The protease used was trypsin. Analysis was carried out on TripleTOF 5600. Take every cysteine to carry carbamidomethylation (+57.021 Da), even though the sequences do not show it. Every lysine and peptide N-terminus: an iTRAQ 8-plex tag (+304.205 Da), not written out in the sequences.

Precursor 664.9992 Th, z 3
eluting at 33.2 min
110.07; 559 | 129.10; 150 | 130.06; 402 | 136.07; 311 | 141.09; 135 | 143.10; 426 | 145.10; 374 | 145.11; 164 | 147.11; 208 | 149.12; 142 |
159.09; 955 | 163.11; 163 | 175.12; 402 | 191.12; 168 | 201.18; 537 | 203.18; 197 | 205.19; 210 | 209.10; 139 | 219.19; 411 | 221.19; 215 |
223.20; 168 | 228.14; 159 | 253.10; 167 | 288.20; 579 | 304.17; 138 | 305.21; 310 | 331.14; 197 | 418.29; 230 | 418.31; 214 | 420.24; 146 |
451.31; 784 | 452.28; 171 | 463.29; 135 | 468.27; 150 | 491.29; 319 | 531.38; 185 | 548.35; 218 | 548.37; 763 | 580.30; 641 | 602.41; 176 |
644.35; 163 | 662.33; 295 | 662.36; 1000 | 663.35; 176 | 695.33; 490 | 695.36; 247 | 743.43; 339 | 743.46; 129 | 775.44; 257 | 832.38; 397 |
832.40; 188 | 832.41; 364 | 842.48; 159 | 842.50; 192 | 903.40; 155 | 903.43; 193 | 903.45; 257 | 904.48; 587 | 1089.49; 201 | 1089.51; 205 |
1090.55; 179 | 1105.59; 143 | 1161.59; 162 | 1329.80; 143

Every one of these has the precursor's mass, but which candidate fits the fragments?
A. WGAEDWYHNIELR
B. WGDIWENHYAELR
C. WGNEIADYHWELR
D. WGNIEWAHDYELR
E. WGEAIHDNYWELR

D, which is WGNIEWAHDYELR.

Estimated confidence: 99%
Fragment ions: 175.12 is y1, 288.20 is y2, 580.30 is y4, 695.33 is y5, 832.40 is y6, 903.43 is y7, 1089.51 is y8, 491.29 is b1, 662.36 is b3, 775.44 is b4, 904.48 is b5, 1090.55 is b6, 1161.59 is b7, 644.35 is b3-H2O, 463.29 is a1, 110.07 is H immonium, 136.07 is Y immonium, 159.09 is W immonium, 305.21 is cleaved tag